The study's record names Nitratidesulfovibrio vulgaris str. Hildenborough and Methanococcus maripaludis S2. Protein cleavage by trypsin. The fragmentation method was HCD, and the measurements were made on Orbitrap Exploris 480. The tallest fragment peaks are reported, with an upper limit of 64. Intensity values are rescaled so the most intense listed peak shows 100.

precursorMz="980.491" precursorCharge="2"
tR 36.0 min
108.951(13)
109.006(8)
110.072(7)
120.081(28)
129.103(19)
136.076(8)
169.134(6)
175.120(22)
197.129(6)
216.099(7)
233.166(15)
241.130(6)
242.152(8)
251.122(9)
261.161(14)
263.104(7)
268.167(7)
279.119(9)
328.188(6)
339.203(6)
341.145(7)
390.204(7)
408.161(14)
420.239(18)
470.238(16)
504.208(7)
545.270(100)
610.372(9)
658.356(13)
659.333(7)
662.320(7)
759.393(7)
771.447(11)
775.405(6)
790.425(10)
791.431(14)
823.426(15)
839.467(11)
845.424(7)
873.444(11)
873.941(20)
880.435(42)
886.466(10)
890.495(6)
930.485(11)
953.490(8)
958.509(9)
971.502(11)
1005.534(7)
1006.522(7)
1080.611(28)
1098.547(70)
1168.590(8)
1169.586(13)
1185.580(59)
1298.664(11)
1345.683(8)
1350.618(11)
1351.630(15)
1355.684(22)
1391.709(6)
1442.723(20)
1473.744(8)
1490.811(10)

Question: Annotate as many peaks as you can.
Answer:
175.120,y1
545.270,y5
658.356,y6
771.447,y7
886.466,y8
1098.547,y10
1185.580,y11
1298.664,y12
1355.684,y13
1442.723,y14
261.161,b2
390.204,b3
662.320,b6
775.405,b7
233.166,a2
216.099,int QS
268.167,int LPG
120.081,imm. F

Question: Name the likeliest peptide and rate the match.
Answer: LFEQSGLSPDDLLPGTDR - 0.99
Likely co-fragmented peptide: AAVVFGAGGYDELTPLGPAR, 2+, precursor 981.02. Ions: b3 242.152, y6 610.372, y13 1345.683, y15 1473.744